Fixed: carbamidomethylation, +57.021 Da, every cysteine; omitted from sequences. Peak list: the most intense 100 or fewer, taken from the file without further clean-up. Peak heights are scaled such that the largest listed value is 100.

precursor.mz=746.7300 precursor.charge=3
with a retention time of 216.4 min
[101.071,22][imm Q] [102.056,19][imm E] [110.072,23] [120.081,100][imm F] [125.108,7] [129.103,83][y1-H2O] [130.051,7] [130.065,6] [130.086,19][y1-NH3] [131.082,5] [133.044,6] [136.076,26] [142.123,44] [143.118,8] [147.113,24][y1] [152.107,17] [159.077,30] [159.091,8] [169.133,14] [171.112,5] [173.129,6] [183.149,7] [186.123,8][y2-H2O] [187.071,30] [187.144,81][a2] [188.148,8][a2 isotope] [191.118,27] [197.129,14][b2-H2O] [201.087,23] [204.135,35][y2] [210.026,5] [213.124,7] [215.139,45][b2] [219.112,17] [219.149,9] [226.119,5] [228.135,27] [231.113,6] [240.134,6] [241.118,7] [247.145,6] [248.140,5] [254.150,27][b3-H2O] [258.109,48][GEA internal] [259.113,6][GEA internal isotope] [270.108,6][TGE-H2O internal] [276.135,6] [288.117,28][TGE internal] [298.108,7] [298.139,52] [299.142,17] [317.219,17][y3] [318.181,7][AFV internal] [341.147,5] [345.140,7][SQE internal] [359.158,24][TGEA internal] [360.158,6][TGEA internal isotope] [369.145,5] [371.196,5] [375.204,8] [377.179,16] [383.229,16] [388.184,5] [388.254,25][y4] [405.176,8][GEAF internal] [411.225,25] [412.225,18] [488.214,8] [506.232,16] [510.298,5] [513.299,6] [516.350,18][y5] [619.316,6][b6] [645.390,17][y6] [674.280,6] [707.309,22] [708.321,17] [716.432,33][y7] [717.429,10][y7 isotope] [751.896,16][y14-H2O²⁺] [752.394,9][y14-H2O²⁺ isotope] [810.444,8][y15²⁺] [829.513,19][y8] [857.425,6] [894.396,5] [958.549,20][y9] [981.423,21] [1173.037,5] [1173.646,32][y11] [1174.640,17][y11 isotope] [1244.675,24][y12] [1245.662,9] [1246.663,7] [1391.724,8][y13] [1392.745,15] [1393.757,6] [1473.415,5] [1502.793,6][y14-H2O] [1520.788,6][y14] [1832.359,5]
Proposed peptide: ITGEAFVQ(deam)FASQELAEKALGK, probability 0.75; alternatively ITGEAFVQFASQELAEKALGK isolated at M+1, probability 0.20
Either deamidation, or the instrument picked a heavier isotope.
Protein match: Heterogeneous nuclear ribonucleoprotein F (HNRNPF, P52597)
Protein positions: 151-171
Protein's organism: Homo sapiens

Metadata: Sample source (organism): Homo sapiens. Conditions of this sample: material: peripheral blood mononuclear cells; treatment: untreated control; extract: cytoplasmic proteins; method: LC-MS/MS, Q Exactive. Peptides were produced with trypsin as the protease. Spectra were acquired by HCD fragmentation.